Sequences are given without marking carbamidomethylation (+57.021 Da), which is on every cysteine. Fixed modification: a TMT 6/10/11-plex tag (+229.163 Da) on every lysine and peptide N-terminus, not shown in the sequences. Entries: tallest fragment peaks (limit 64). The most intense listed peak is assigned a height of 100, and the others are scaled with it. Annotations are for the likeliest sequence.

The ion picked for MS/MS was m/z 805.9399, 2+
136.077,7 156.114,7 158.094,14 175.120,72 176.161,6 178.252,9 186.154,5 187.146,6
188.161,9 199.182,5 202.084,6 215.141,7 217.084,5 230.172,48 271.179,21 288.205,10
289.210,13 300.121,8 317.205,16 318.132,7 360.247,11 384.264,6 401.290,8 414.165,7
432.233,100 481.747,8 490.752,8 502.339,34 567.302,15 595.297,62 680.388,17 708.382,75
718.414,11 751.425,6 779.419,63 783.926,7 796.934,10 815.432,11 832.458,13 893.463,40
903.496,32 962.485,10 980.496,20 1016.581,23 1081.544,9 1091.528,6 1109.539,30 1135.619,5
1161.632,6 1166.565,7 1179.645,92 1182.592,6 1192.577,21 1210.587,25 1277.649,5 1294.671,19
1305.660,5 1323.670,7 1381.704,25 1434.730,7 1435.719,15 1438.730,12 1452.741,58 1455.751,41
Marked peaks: 136.08 (Imm-Y), 158.09 (y1-NH3), 175.12 (y1), 187.15 (int. TL-CO), 202.08 (int. NS), 215.14 (int. TL), 217.08 (int. SE), 230.17 (cleaved tag), 271.18 (y2-NH3), 288.21 (y2), 289.21 (a1), 300.12 (int. SET-H2O), 317.21 (b1), 318.13 (int. SET), 384.26 (y3-NH3), 401.29 (y3), 432.23 (b2), 502.34 (y4), 567.30 (a3), 595.30 (b3), 680.39 (a4), 708.38 (b4), 718.41 (y6), 751.43 (a5), 779.42 (b5), 796.93 (p-H2O++), 815.43 (y7-NH3), 832.46 (y7), 893.46 (b6), 903.50 (y8), 962.49 (b7-H2O), 980.50 (b7), 1016.58 (y9), 1081.54 (a8), 1091.53 (b8-H2O), 1109.54 (b8), 1161.63 (y10-H2O), 1179.65 (y10), 1182.59 (a9), 1192.58 (b9-H2O), 1210.59 (b9), 1277.65 (y11-NH3), 1294.67 (y11), 1305.66 (b10-H2O), 1323.67 (b10)
Rank 1: SDYLANSETLLR
Posterior probability: 0.99
Mods: only the fixed ones
Chemical formula: C67[13C]4H116N17[15N]O24
Monoisotopic mass: 1609.8514 Da
Intensity explained: 80%
Bonds covered: 11 of 11
Measured neutral mass: 1609.865 Da
Residues the ladder does not order: none

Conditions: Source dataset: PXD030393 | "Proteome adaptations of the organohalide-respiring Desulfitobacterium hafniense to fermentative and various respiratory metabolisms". The sample comes from Desulfitobacterium hafniense DCB-2. Experimental condition: strain: DCB-2; material: cells; extract: OFF-Gel peptide fraction; fraction: 01. The proteins had been digested by trypsin. Note that the data were acquired on Orbitrap Fusion Lumos with HCD fragmentation.